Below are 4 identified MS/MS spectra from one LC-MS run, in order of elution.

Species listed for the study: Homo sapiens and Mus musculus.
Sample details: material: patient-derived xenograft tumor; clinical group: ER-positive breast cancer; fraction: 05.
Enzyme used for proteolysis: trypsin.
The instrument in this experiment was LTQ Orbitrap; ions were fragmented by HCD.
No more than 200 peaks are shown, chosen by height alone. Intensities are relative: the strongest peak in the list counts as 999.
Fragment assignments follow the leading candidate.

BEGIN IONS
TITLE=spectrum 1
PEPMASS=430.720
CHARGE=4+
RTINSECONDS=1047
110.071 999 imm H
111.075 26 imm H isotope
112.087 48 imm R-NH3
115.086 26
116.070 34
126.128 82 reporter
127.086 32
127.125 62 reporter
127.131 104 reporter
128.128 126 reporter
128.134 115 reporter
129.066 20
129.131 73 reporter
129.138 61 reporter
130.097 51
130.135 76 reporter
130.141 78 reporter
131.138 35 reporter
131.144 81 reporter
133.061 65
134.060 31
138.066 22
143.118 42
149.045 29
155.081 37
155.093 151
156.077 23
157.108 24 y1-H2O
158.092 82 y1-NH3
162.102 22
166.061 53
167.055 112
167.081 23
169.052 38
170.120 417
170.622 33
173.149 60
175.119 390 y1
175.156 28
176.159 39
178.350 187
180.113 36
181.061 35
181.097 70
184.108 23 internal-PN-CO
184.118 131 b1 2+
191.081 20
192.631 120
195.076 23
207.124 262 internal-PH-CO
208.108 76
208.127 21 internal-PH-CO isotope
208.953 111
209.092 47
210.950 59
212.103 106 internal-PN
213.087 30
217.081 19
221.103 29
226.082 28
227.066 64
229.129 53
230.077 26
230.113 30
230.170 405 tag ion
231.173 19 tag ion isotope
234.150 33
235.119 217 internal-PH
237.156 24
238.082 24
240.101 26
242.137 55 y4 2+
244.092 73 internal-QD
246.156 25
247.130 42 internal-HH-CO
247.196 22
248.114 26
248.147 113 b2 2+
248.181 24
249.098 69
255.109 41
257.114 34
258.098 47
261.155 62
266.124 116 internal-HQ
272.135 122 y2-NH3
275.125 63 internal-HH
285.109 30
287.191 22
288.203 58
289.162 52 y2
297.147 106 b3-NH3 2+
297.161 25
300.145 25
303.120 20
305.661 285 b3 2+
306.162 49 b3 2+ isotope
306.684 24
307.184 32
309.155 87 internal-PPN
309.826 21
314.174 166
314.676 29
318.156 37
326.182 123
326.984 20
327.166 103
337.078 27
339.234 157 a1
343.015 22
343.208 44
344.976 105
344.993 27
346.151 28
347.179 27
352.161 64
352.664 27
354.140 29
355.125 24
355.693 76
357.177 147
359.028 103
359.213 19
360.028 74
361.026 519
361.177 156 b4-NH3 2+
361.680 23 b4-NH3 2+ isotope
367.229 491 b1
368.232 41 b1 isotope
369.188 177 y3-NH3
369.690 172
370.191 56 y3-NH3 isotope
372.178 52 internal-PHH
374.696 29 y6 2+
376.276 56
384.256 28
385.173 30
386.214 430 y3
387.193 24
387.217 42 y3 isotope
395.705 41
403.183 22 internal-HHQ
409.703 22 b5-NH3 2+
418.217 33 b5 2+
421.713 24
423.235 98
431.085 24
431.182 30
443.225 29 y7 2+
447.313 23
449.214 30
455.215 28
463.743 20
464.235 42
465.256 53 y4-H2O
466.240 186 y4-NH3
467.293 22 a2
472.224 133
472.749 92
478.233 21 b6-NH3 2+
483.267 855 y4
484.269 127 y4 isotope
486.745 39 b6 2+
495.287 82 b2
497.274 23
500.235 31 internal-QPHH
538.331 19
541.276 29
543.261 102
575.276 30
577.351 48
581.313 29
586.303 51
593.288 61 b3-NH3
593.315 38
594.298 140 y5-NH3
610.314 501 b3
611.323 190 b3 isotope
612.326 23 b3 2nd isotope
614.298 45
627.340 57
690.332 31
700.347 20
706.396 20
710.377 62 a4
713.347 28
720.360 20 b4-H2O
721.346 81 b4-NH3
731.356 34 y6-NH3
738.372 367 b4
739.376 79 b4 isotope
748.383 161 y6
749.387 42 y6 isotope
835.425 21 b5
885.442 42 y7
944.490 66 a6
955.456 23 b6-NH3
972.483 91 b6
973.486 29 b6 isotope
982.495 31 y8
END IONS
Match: (tmt)-HQDQPHHQPPNR (firm)
Mods: a TMT 6/10/11-plex tag on the N-terminus; Bond coverage: 10 of 11

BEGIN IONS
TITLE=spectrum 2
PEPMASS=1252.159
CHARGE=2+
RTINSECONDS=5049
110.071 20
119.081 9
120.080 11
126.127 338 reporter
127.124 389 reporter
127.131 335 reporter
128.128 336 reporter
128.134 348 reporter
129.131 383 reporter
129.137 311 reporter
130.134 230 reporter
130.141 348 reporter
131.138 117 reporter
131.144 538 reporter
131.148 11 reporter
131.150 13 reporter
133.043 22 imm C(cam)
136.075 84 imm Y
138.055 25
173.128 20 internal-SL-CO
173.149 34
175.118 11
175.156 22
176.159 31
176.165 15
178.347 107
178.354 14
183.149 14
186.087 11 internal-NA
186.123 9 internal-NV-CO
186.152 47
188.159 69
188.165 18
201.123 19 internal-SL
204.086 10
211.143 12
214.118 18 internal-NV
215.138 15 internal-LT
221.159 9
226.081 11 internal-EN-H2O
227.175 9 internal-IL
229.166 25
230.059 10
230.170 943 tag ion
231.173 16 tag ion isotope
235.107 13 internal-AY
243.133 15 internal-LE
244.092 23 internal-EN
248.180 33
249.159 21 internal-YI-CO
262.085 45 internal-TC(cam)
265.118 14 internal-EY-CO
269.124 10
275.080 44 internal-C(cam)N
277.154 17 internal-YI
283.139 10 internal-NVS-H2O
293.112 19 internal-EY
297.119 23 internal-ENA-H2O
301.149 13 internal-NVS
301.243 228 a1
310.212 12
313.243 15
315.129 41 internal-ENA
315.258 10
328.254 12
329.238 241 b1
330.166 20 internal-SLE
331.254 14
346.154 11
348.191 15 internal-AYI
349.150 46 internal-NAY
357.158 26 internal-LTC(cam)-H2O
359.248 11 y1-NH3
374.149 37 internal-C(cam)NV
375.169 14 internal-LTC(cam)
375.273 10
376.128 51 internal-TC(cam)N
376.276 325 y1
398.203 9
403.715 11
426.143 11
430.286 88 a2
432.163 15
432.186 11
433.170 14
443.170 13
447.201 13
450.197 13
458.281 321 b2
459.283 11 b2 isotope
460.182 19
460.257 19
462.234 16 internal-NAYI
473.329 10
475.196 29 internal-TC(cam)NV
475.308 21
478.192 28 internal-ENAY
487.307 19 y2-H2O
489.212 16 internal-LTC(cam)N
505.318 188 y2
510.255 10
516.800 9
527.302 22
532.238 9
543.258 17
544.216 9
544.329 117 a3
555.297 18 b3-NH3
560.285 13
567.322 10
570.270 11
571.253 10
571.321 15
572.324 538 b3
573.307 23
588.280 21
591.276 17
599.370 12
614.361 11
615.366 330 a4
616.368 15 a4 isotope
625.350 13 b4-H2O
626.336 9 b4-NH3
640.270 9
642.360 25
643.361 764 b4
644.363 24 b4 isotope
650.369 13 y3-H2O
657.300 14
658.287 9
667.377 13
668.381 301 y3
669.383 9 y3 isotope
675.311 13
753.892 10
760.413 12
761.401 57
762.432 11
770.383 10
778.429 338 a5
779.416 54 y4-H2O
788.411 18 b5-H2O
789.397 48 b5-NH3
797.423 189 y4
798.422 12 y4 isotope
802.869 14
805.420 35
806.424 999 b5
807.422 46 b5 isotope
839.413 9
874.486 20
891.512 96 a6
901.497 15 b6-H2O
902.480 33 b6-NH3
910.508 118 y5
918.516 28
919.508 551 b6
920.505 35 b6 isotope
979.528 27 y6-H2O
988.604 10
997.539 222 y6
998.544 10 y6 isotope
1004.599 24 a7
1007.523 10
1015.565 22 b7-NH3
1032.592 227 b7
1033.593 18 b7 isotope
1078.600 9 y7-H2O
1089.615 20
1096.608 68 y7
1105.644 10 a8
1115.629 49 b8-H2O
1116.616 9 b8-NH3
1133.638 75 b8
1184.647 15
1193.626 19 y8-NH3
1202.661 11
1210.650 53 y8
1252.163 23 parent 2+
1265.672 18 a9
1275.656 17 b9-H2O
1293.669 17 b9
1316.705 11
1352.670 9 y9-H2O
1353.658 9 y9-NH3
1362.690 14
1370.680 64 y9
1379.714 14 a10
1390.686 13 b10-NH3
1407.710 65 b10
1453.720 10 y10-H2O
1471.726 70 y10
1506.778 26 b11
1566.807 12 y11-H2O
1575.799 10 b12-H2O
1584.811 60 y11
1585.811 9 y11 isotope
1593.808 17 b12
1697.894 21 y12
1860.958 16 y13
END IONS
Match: (tmt)-VENAYILTC(cam)NVSLEYEK(tmt) (firm)
Mods: a TMT 6/10/11-plex tag on the N-terminus, carbamidomethylation on C9 and a TMT 6/10/11-plex tag on K17; Bond coverage: 16 of 16

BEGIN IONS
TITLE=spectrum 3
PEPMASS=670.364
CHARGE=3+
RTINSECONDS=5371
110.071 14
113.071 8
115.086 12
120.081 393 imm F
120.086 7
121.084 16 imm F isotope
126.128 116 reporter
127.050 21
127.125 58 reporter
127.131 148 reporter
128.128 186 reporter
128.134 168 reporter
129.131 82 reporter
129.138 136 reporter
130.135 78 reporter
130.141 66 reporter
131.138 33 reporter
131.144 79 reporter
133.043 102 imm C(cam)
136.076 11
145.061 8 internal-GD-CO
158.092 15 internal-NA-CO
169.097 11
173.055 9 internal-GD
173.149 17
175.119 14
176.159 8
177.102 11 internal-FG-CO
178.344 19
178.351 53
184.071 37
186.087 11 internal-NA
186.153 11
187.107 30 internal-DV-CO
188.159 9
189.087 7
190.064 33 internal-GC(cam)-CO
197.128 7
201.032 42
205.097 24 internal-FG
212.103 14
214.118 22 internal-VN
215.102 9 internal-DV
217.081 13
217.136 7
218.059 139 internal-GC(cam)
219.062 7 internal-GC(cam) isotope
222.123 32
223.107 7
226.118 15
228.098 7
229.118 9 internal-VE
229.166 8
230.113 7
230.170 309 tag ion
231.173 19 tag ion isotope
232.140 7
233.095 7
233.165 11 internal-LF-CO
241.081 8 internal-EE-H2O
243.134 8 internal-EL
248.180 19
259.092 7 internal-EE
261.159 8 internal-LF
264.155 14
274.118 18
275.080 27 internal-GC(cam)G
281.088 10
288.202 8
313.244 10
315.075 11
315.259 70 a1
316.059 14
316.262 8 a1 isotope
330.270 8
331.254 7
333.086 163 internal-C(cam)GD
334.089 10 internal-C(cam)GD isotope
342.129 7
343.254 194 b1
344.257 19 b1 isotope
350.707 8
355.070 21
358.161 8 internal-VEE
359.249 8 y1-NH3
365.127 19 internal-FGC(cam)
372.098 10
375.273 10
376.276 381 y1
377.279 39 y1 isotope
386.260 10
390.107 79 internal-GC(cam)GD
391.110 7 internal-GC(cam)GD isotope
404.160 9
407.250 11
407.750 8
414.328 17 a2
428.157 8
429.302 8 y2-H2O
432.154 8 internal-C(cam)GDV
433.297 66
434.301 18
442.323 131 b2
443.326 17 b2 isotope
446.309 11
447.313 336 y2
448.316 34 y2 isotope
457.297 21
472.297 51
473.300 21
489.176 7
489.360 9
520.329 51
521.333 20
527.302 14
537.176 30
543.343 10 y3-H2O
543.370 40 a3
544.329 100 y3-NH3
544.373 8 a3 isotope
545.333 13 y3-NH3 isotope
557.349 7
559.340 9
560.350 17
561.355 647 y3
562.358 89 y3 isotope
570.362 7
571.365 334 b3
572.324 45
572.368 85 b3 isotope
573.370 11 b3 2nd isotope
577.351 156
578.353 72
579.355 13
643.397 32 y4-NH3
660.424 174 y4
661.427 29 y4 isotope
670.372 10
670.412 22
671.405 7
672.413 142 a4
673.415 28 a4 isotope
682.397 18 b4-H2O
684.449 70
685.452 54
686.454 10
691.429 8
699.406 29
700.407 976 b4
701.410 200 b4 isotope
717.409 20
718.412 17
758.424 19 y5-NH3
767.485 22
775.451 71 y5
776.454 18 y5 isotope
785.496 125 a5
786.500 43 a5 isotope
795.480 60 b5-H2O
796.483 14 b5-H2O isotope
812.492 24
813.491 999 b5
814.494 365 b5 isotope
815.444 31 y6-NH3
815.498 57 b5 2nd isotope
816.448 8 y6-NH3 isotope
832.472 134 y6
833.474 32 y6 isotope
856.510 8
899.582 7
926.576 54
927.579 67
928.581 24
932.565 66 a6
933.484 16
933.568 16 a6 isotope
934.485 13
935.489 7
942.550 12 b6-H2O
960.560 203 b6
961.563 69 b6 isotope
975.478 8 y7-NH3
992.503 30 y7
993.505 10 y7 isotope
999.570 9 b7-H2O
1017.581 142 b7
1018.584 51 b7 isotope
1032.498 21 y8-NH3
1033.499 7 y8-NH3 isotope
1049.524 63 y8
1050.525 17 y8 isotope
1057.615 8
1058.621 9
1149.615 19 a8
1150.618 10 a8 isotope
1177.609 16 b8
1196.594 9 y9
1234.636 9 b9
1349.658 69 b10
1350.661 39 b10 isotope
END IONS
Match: (tmt)-IVEELFGC(cam)GDVNAK(tmt) (firm)
Mods: a TMT 6/10/11-plex tag on the N-terminus, carbamidomethylation on C8 and a TMT 6/10/11-plex tag on K14; Bond coverage: 13 of 13

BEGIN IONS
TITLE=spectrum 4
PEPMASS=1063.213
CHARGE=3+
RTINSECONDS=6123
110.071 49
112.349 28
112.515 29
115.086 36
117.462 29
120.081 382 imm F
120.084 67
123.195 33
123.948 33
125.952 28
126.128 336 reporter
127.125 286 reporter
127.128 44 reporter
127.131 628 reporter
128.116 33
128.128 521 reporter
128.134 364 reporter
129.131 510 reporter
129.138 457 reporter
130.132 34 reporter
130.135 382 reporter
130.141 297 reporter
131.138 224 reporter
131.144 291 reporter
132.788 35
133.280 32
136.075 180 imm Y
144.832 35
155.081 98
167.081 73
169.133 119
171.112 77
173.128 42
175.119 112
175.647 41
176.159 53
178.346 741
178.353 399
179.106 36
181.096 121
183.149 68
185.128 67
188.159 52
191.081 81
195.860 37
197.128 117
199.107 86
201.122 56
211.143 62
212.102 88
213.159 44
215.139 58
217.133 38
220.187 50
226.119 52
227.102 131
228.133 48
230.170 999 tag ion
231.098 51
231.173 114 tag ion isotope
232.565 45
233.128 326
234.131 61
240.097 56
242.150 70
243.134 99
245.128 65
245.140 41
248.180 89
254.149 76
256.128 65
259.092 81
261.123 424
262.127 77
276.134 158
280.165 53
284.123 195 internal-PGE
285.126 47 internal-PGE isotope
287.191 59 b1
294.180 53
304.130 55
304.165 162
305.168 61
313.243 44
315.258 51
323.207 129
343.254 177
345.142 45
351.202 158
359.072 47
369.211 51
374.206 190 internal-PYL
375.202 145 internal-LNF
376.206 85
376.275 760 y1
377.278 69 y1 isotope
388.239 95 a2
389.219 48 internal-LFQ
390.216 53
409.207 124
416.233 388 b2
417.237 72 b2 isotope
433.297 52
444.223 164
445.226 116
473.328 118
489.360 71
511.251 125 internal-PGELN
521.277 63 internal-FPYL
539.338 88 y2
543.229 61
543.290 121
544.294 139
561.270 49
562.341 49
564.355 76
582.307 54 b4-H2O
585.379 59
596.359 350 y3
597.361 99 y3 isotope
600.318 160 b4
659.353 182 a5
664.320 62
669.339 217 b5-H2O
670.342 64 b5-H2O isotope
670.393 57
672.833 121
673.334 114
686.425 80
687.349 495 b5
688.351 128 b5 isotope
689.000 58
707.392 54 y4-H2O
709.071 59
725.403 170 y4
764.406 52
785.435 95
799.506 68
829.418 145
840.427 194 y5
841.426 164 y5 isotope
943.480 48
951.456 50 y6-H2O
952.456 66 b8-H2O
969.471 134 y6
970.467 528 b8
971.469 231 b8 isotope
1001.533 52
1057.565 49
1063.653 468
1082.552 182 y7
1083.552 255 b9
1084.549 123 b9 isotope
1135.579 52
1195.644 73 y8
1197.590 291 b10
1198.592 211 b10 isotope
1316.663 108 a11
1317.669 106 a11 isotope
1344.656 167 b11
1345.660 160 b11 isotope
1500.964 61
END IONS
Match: (tmt)-GEPSSPGELNFPYLFQLLEDEGYK(tmt) (firm)
Mods: a TMT 6/10/11-plex tag on the N-terminus and a TMT 6/10/11-plex tag on K24; Bond coverage: 16 of 23